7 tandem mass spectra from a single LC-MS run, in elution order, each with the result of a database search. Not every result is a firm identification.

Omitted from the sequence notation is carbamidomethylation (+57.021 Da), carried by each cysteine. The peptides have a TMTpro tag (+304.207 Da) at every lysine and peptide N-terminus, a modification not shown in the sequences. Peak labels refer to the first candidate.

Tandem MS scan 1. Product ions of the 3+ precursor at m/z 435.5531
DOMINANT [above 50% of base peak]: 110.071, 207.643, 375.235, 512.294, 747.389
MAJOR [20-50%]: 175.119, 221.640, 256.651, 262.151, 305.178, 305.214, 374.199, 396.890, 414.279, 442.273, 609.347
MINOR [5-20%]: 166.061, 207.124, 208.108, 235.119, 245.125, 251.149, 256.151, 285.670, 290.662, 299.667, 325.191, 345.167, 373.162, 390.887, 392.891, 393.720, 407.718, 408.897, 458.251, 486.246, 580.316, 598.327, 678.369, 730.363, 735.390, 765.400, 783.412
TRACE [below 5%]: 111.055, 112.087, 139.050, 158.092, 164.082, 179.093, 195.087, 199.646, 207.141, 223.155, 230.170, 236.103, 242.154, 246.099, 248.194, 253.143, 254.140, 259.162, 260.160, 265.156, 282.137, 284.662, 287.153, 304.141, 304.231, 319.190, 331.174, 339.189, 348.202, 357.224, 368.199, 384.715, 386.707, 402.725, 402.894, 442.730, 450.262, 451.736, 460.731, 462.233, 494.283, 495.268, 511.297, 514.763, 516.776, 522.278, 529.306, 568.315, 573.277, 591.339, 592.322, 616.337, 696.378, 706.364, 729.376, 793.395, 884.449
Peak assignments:
175.119 → y1+
262.151 → y2+
375.235 → y3+
512.294 → y4+
256.651 → y4++
609.347 → y5+
305.178 → y5++
442.273 → b1+
221.640 → b1++
529.306 → b2+
265.156 → b2++
158.092 → y1-NH3+
245.125 → y2-NH3+
357.224 → y3-H2O+
494.283 → y4-H2O+
495.268 → y4-NH3+
591.339 → y5-H2O+
592.322 → y5-NH3+
678.369 → y6-H3PO4+
765.400 → y7-H3PO4+
511.297 → b2-H2O+
256.151 → b2-H2O++
598.327 → b3-H3PO4+
299.667 → b3-H3PO4++
516.776 → b7-H3PO4++
414.279 → a1+
402.894 → prec-H3PO4+++
207.124 → PH-CO internal
223.155 → HI-CO internal
235.119 → PH internal
251.149 → HI internal
348.202 → PHI internal
110.071 → Imm-H
112.087 → Imm-R-NH3
305.214 → intact tag
Proposed peptide: HSS[+79.9663]PHISR
Probability: 95%
Elemental formula: C46[13C]7H87N16[15N]2O18P; Protein's organism: Homo sapiens

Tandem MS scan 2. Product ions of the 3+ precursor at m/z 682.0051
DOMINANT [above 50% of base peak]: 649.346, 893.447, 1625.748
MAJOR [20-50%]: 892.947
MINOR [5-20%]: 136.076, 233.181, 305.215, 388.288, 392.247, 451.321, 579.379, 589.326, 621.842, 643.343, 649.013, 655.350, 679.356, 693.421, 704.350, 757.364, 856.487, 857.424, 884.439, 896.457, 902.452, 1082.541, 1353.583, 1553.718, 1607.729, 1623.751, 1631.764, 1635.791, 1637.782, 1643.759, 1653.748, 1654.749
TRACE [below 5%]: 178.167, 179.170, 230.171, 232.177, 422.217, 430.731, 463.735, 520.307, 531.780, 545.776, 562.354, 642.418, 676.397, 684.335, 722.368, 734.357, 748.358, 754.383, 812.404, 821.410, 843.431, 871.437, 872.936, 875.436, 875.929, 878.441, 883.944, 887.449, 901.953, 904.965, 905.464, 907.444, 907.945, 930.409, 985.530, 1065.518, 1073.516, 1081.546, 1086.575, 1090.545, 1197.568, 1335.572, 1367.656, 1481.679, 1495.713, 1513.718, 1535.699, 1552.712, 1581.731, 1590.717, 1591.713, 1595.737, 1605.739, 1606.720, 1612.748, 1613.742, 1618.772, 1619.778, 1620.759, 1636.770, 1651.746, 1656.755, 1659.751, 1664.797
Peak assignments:
451.321 → y1+
579.379 → y2+
693.421 → y3+
856.487 → y4+
985.530 → y5+
1086.575 → y6+
621.842 → y7++
679.356 → y8++
392.247 → b1+
520.307 → b2+
562.354 → y2-NH3+
676.397 → y3-NH3+
589.326 → b3-H3PO4+
704.350 → b4-H3PO4+
430.731 → b5-H3PO4++
1090.545 → b7-H3PO4+
545.776 → b7-H3PO4++
1367.656 → b9-H3PO4+
684.335 → b9-H3PO4++
1495.713 → b10-H3PO4+
748.358 → b10-H3PO4++
649.346 → prec-H3PO4+++
136.076 → Imm-Y
305.215 → intact tag
Proposed peptide: SQS[+79.9663]DRTEYNQK
Probability: 99%
Elemental formula: C70[13C]14H137N20[15N]4O32P; Protein's organism: Homo sapiens

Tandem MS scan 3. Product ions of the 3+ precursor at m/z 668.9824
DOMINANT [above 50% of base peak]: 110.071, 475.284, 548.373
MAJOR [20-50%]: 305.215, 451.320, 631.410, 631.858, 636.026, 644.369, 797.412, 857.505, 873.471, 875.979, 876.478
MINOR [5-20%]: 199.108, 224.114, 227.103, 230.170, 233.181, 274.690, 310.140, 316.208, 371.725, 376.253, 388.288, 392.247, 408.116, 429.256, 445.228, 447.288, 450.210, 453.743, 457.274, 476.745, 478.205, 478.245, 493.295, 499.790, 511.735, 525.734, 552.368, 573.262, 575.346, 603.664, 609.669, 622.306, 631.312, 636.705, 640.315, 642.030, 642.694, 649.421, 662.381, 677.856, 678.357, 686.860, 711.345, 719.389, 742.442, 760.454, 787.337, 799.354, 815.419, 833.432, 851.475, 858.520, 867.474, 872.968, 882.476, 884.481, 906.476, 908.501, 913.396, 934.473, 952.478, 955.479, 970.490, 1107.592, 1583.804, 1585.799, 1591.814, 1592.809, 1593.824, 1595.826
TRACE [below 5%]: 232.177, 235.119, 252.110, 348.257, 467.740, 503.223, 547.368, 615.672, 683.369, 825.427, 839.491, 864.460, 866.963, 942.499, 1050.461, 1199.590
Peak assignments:
451.320 → y1+
548.373 → y2+
274.690 → y2++
955.479 → y5+
478.245 → y5++
392.247 → b1+
573.262 → b2+
799.354 → b4+
913.396 → b5+
1050.461 → b6+
525.734 → b6++
631.410 → y3-H3PO4+
316.208 → y3-H3PO4++
760.454 → y4-H3PO4+
857.505 → y5-H3PO4+
429.256 → y5-H3PO4++
475.284 → b2-H3PO4+
815.419 → b5-H3PO4+
952.478 → b6-H3PO4+
476.745 → b6-H3PO4++
408.116 → T[+79.9663]PE internal
478.205 → PENH internal
110.071 → Imm-H
305.215 → intact tag
Proposed peptide: ST[+79.9663]PENHPET[+79.9663]PK
Probability: 98%
Elemental formula: C68[13C]14H133N17[15N]4O32P2; Protein's organism: Homo sapiens

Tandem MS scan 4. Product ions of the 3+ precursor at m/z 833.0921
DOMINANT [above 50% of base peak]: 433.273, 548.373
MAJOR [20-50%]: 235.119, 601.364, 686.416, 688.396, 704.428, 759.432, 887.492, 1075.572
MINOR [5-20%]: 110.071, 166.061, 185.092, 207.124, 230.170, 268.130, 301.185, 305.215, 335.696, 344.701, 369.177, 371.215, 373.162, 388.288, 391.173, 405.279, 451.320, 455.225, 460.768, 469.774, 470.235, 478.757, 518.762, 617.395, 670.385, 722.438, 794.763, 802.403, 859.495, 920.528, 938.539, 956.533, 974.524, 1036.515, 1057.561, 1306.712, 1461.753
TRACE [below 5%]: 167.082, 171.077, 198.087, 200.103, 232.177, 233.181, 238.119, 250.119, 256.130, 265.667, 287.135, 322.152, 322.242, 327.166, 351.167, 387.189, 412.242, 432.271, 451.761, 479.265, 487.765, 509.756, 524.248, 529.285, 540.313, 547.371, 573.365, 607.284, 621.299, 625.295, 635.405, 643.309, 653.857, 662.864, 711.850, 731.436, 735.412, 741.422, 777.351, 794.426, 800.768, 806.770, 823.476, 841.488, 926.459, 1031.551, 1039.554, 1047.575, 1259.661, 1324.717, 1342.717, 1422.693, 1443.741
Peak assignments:
451.320 → y1+
548.373 → y2+
802.403 → y4+
470.235 → y5++
1036.515 → y6+
518.762 → y6++
1422.693 → y10+
711.850 → y10++
433.273 → b1+
601.364 → b3+
688.396 → b4+
759.432 → b5+
887.492 → b6+
974.524 → b7+
1075.572 → b8+
1259.661 → b10+
1461.753 → b12+
617.395 → y3-H3PO4+
704.428 → y4-H3PO4+
841.488 → y5-H3PO4+
938.539 → y6-H3PO4+
469.774 → y6-H3PO4++
509.756 → y6-H2O++
1324.717 → y10-H3PO4+
662.864 → y10-H3PO4++
670.385 → b4-H2O+
741.422 → b5-H2O+
1057.561 → b8-H2O+
1443.741 → b12-H2O+
926.459 → b16-H3PO4++
405.279 → a1+
573.365 → a3+
731.436 → a5+
859.495 → a6+
1047.575 → a8+
167.082 → PS-H2O internal
185.092 → PS internal
200.103 → AQ internal
207.124 → PH-CO internal
235.119 → PH internal
238.119 → PAS-H2O internal
256.130 → PAS internal
287.135 → SAQ internal
322.152 → PHS internal
327.166 → PASA internal
387.189 → TPST internal
455.225 → PASAQ internal
621.299 → PSTTPH internal
110.071 → Imm-H
305.215 → intact tag
Proposed peptide: QPASAQSTPSTTPHSS[+79.9663]PK
Probability: 55%
Runners-up: QPASAQSTPSTTPHS[+79.9663]SPK (40%)
Protein's organism: Homo sapiens

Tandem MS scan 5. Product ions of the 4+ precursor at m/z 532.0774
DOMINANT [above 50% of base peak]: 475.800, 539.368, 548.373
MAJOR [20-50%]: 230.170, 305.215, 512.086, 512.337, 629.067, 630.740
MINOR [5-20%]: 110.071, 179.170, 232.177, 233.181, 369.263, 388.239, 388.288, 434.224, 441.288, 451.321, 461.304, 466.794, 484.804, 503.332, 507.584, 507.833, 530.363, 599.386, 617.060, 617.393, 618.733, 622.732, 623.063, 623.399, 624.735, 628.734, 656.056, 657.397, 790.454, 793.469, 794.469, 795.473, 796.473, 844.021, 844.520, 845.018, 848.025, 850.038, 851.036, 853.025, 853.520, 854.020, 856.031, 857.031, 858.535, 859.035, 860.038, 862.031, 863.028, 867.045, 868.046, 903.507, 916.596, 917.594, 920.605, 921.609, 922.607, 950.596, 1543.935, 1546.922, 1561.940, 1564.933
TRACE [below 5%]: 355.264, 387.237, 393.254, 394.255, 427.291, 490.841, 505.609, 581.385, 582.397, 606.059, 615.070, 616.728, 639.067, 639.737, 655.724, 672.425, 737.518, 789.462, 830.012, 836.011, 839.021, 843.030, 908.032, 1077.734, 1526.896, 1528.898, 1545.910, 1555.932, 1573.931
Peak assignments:
451.321 → y1+
548.373 → y2+
490.841 → y3++
1077.734 → y4+
539.368 → y4++
737.518 → b1+
369.263 → b1++
441.288 → b3++
789.462 → b6++
530.363 → y2-H2O+
617.393 → y6-H3PO4++
950.596 → b4-H3PO4+
475.800 → b4-H3PO4++
507.584 → prec-H3PO4++++
305.215 → intact tag
507.833 → prec-H3PO4++++ isotope
Proposed peptide: KGSS[+79.9663]PKPK
Probability: 98%
Elemental formula: C68[13C]28H166N15[15N]8O26P; Protein's organism: Homo sapiens

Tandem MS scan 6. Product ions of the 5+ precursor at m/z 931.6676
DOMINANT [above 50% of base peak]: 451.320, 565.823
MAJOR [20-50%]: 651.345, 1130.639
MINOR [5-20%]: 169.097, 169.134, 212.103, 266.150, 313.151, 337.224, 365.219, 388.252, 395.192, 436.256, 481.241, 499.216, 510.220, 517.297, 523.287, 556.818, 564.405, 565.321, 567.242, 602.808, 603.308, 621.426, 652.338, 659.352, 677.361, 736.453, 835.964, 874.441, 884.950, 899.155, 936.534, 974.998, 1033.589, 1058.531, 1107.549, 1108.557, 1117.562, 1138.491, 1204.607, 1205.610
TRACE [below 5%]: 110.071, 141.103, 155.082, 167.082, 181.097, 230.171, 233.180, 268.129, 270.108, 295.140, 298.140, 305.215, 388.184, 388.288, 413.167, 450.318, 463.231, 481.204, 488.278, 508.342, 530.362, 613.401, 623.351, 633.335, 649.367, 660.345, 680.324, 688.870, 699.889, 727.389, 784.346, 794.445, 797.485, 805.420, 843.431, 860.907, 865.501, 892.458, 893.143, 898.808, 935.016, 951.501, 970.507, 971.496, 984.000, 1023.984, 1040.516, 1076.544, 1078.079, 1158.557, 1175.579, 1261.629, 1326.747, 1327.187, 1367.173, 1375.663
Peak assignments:
451.320 → y1+
564.405 → y2+
621.426 → y3+
736.453 → y4+
865.501 → y5+
936.534 → y6+
1033.589 → y7+
517.297 → y7++
1130.639 → y8+
565.823 → y8++
436.256 → b1+
523.287 → b2+
651.345 → b3+
805.420 → b5+
892.458 → b6+
843.431 → b10++
556.818 → y8-H2O++
633.335 → b3-H2O+
874.441 → b6-H2O+
971.496 → b7-H2O+
1058.531 → b8-H3PO4+
1138.491 → b8-H2O+
794.445 → b10-H3PO4++
884.950 → b11-H3PO4++
984.000 → b13-H3PO4++
1023.984 → b13-H2O++
1375.663 → b21-H3PO4++
623.351 → a3+
141.103 → PA-CO internal
155.082 → PG internal
169.097 → PA internal
212.103 → PN internal
266.150 → PAP internal
270.108 → PGD internal
295.140 → SQP-H2O internal
298.140 → PAE internal
313.151 → SQP internal
365.219 → PAPV internal
395.192 → PPAE internal
413.167 → PAED internal
481.241 → PNTPA internal
499.216 → PGDTQ internal
510.220 → PPAED internal
530.362 → PK internal
567.242 → PPAEDG internal
305.215 → intact tag
Proposed peptide: MSQPGSPS[+79.9663]PKT[+79.9663]PTPSTPGDTQPNTPAPVPPAEDGIK
Probability: 40%
Runners-up: MSQPGS[+79.9663]PSPKT[+79.9663]PTPSTPGDTQPNTPAPVPPAEDGIK (35%); MSQPGSPS[+79.9663]PKTPT[+79.9663]PSTPGDTQPNTPAPVPPAEDGIK (5%); MSQPGS[+79.9663]PSPKTPT[+79.9663]PSTPGDTQPNTPAPVPPAEDGIK (5%)
Protein's organism: Homo sapiens

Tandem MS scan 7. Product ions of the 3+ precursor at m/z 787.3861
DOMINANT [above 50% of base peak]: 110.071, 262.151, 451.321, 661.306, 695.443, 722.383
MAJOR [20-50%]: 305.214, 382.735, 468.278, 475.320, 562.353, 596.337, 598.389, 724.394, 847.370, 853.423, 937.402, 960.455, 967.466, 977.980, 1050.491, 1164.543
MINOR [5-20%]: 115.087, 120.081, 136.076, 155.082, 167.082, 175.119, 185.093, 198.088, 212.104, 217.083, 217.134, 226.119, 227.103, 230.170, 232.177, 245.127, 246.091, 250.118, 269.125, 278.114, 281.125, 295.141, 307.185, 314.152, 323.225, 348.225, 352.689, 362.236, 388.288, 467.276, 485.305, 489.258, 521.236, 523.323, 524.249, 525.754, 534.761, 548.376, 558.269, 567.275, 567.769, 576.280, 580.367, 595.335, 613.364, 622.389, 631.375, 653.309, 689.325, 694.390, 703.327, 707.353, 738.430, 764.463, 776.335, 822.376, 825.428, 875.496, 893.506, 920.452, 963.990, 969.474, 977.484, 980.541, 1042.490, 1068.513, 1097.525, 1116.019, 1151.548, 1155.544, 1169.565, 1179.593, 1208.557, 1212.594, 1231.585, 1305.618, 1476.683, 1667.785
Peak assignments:
451.321 → y1+
598.389 → y2+
695.443 → y3+
348.225 → y3++
362.236 → b1+
475.320 → b2+
562.353 → b3+
722.383 → b4+
853.423 → b5+
967.466 → b6+
1068.513 → b7+
1169.565 → b8+
764.463 → y4-H3PO4+
382.735 → y4-H3PO4++
893.506 → y5-H3PO4+
980.541 → y6-H3PO4+
1151.548 → b8-H2O+
694.390 → a4+
825.428 → a5+
120.081 → Imm-F
305.214 → intact tag
Proposed peptide: GISCMNTTLSES[+79.9663]PFK
Probability: 98%
Elemental formula: C86[13C]14H165N20[15N]4O34PS2; Protein's organism: Homo sapiens

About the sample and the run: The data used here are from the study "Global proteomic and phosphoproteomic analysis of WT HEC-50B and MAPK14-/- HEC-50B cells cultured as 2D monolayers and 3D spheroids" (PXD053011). Taxon: Homo sapiens. Conditions of this sample: strain: HEC-50B; material: cells; time: 12 days culture; extract: phosphopeptides (Fe-NTA enrichment); mixed conditions: wild type and MAPK14 knockout, 2D monolayer and 3D spheroid; fraction: 3. Protease used: trypsin. Mass spectrometer Orbitrap Exploris 480, fragmentation HCD.